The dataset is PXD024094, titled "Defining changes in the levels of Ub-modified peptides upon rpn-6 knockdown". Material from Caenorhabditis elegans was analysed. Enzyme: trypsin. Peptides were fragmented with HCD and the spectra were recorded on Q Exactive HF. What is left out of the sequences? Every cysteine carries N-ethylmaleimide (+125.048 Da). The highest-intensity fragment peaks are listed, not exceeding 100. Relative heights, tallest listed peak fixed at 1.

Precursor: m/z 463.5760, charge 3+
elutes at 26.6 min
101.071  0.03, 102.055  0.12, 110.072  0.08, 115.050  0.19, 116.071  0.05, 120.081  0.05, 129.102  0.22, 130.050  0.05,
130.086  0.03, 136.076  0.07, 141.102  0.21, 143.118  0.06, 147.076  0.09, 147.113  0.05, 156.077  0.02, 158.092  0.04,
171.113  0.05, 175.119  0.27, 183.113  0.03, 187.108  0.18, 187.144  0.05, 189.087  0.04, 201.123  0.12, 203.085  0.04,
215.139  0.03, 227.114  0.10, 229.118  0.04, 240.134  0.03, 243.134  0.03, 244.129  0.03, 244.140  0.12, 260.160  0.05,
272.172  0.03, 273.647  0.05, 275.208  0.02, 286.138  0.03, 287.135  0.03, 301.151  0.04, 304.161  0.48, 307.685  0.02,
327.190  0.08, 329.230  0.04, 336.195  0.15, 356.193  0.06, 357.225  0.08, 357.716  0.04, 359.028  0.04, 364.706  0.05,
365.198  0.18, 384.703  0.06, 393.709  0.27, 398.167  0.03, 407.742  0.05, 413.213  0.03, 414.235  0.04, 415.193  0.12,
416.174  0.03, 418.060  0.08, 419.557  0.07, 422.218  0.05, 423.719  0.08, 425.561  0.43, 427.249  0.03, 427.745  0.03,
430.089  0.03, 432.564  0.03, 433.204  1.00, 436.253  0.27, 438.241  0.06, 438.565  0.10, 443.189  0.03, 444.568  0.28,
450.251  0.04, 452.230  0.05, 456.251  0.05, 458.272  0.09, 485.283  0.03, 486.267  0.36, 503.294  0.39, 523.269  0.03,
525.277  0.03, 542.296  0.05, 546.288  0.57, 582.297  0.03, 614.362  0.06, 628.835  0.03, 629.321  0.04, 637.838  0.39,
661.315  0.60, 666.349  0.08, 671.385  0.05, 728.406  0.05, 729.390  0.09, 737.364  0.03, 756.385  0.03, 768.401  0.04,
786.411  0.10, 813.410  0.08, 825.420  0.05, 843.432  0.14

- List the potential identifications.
  SRLEK[+114.0429]DIEER
Probability correct: 99%

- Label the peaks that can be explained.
  433.204 y3
661.315 y5
546.288 y4
304.161 y2
486.267 b4
175.119 y1
843.432 b6
102.055 immonium E
244.140 b2
415.193 y3-18
201.123 DI-28 internal
227.114 b2-17
458.272 a4
357.225 b3
356.193 b5-17^2
728.406 b5
422.218 b6^2
364.706 b5^2
825.420 b6-18
452.230 y6^2
273.647 y4^2
158.092 y1-17
229.118 DI internal
329.230 a3
215.139 LE-28 internal
287.135 y2-17
416.174 y3-17
413.213 b6-18^2
243.134 LE internal

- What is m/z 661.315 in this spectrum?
  That peak, m/z 661.315, is y5: the last 5 residues (DIEER), charge 1+.

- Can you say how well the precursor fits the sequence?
  From the calculated m/z, 463.5758, an error of +0.4 ppm follows.

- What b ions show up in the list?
  b2, b3, b4, b5 and b6.